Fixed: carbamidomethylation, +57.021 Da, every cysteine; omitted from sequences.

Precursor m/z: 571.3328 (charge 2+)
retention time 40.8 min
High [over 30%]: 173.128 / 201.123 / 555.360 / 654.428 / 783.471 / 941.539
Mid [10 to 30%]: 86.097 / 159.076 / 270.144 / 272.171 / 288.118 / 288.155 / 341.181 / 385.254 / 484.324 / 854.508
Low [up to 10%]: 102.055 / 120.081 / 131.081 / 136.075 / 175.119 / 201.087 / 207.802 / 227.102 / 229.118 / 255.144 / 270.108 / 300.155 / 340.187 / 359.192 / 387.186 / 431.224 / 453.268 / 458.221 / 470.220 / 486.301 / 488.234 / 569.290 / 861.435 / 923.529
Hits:
  SLSAEVAVIPR (very high, 99%)
PTMs: none | Calculated monoisotopic mass: 1140.6503 Da | Precursor error: +0.7 ppm | Matched intensity: 93% | Bonds covered: 9 of 10 | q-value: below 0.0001 | Protein's organism: Amycolatopsis mediterranei
Explained peaks:
- 175.119: y1 +R
- 272.171: y2 +P
- 385.254: y3 +I
- 484.324: y4 +V
- 555.360: y5 +A
- 654.428: y6 +V
- 783.471: y7 +E
- 854.508: y8 +A
- 941.539: y9 +S
- 201.123: b2 +SL
- 288.155: b3 +S
- 359.192: b4 +A
- 488.234: b5 +E
- 255.144: y2-NH3
- 923.529: y9-H2O
- 270.144: b3-H2O
- 341.181: b4-H2O
- 470.220: b5-H2O
- 569.290: b6-H2O
- 173.128: a2
- 131.081: internal SA-CO
- 159.076: internal SA
- 201.087: internal AE
- 229.118: internal EV
- 270.108: internal SAE-H2O
- 288.118: internal SAE
- 300.155: internal AEV
- 387.186: internal SAEV
- 86.097: imm(L/I)
- 102.055: imm(E)

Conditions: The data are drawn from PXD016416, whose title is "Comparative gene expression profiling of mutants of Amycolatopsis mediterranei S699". Species sampled: Amycolatopsis mediterranei S699. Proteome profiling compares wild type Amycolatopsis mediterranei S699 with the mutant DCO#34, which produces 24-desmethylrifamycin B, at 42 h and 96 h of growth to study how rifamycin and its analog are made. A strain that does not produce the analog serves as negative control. Sample details: material: cells. Proteolysis: trypsin. MS instrument: Q Exactive.